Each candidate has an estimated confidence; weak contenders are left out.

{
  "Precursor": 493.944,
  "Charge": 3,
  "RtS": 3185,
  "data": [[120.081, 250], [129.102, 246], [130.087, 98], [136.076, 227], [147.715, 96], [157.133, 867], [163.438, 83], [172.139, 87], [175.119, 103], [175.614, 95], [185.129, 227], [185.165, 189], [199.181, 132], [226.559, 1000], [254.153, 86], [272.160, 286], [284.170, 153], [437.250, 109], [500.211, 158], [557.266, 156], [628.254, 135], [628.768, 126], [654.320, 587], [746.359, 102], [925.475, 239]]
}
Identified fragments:
| m/z | ion |
|---|---|
| 284.170 | y2 |
| 557.266 | y5 |
| 654.320 | y6 |
| 925.475 | y9 |
| 185.129 | b2 |
| 272.160 | b3 |
| 129.102 | y1-H2O |
| 130.087 | y1-NH3 |
| 254.153 | b3-H2O |
| 157.133 | a2 |
Candidates:
1. ALSALVASLPASDHK - 0.90
Modifications: none; Elemental formula: C65H110N18O21; Calculated monoisotopic mass: 1478.8093 Da; Share of listed intensity explained: 50%; Bonds covered: 6 of 14; From protein: COP9 signalosome complex subunit 6 (FOMPIDRAFT_1024332, S8FBV7); Protein positions: 244-258; Observed mass: 1478.810 Da

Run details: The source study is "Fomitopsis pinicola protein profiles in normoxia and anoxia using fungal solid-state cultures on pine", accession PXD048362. Sample from Fomitopsis pinicola. The enzyme used for digestion was trypsin. Which instrument? Orbitrap Exploris 480.